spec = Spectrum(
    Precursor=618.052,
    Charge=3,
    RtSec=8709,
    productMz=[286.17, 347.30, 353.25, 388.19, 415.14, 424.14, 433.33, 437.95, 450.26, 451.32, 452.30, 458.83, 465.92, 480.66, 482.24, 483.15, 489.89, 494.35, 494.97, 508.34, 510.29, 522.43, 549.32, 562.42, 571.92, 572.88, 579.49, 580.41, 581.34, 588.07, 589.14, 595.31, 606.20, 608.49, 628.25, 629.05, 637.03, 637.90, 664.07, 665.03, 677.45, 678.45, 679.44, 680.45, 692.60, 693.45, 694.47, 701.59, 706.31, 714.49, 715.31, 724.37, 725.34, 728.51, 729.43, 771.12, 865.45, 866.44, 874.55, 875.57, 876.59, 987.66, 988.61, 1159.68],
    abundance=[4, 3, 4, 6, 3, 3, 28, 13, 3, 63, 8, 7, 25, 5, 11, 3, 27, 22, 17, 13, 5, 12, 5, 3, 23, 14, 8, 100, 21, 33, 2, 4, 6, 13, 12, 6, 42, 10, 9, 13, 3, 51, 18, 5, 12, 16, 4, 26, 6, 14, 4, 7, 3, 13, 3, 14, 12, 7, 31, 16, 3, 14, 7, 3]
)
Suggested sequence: (tmtpro)-FLIPVLN(deam)GLEK(tmtpro)
ID confidence: 95%
Modified residues: a TMTpro tag on the N-terminus, deamidation on N7 and a TMTpro tag on K11 | Formula: C76[13C]14H148N14[15N]4O22 | Monoisotopic mass: 1851.1367 Da | Matched intensity: 63% | Cleavages seen: 6 of 10 | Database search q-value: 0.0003 | From protein: Symplekin (SYMPK, Q92797) | Neutral mass: 1851.134 Da
Fragment ions: y3^2+ (347.30); y5^2+ or y1-18 (433.33); b5^2+ (437.95); y1 (451.32); y6^2+ (489.89); b6^2+ (494.35); y2-18 (562.42); y2 (580.41); y2 M+1 (581.34); y8^2+ (588.07); b9^2+ (637.03); b3 (678.45); b3 M+1 (679.44); b10-18^2+ or y10-17^2+ (692.60); y3 (693.45); y3 M+1 (694.47); b10^2+ (701.59); y5 (865.45); y5 M+1 (866.44); b5 (874.55); b5 M+1 (875.57); b6 (987.66); b6 M+1 (988.61); b8 (1159.68)

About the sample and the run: The analysed material came from Homo sapiens. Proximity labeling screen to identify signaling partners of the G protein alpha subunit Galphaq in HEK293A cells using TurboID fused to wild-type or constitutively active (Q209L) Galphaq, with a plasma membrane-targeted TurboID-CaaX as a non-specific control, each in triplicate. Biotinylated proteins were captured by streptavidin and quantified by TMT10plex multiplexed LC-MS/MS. Sample conditions: strain: HEK293A; material: cells; extract: streptavidin pulldown of biotinylated proteins; multiplexed conditions: Galphaq(Q209L)-TurboID, Galphaq(wild type)-TurboID, TurboID-CaaX control. The digestion used trypsin. Spectra were acquired by CID fragmentation; the instrument was Orbitrap Fusion. MS2 resolution: low (0.5 m/z tolerance).